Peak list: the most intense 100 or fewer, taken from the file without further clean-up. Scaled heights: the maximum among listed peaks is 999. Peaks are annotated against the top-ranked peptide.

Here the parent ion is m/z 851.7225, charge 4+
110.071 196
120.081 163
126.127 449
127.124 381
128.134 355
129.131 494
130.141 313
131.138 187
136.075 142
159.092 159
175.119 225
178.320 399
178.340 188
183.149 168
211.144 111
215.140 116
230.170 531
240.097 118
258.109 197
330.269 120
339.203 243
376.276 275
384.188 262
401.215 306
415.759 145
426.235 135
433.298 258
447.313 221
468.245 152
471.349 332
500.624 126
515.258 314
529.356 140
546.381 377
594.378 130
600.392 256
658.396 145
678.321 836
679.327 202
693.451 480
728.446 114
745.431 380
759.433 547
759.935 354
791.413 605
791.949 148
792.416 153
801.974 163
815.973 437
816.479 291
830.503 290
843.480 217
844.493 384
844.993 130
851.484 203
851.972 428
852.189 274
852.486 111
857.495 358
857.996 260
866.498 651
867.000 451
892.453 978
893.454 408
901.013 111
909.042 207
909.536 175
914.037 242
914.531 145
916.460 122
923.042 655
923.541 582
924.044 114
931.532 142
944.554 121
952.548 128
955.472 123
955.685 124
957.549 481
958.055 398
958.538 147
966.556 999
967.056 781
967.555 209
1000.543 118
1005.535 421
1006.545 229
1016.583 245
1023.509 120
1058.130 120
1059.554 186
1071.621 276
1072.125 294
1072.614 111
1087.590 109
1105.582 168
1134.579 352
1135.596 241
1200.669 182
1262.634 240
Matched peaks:
ion	m/z
reporter ion	126.127
reporter ion	127.124
reporter ion	128.134
reporter ion	129.131
reporter ion	130.141
reporter ion	131.138
Y immonium	136.075
y1	175.119
int. PL-28	183.149
int. PL	211.144
int. IT	215.140
cleaved tag	230.170
int. EQ-18	240.097
int. EQ	258.109
a1	330.269
int. PLQ	339.203
y3-17	384.188
y3	401.215
int. SPLQ	426.235
int. PLQE	468.245
b2	471.349
y4	515.258
b3	600.392
y5	678.321
y5 M+1	679.327
b4	728.446
b9^2+	759.433
b9^2+ M+1	759.935
b10^2+	815.973
b10^2+ M+1	816.479
b5	843.480
b11-18^2+	857.495
b11-18^2+ M+1	857.996
b11^2+	866.498
b11^2+ M+1	867.000
y7	892.453
y7 M+1	893.454
b12-18^2+	914.037
b12-18^2+ M+1	914.531
b12^2+	923.042
b12^2+ M+1	923.541
b12^2+ M+2	924.044
b13-18^2+	957.549
b13-18^2+ M+1	958.055
b13^2+	966.556
b13^2+ M+1	967.056
b13^2+ M+2	967.555
y8	1005.535
y8 M+1	1006.545
b7	1059.554
b15^2+	1071.621
b15^2+ M+1	1072.125
y9	1134.579
y10	1262.634
Ranked matches:
#1 K[TMT6plex]IEQDTDTK[TMT6plex]ITISPLQELTLYNPER, probability 85%
#2 [TMT6plex]-KIEQDTDTK[TMT6plex]ITISPLQELTLYNPER, probability 15%
Modifications: a TMT 6/10/11-plex tag on K1 and a TMT 6/10/11-plex tag on K9; Calculated monoisotopic mass: 3402.8652 Da; Precursor error: -1.3 ppm; Share of listed intensity explained: 66%; From protein: Insulin-like growth factor 2 mRNA-binding protein 3 (IGF2BP3, O00425); Residues: 301-325

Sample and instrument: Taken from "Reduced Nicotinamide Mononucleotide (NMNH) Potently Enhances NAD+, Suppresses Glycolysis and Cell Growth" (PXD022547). Species sampled: Homo sapiens. The sample: material: cultured cells. Protease: trypsin. Instrument: Orbitrap Fusion Lumos (fragmentation by HCD).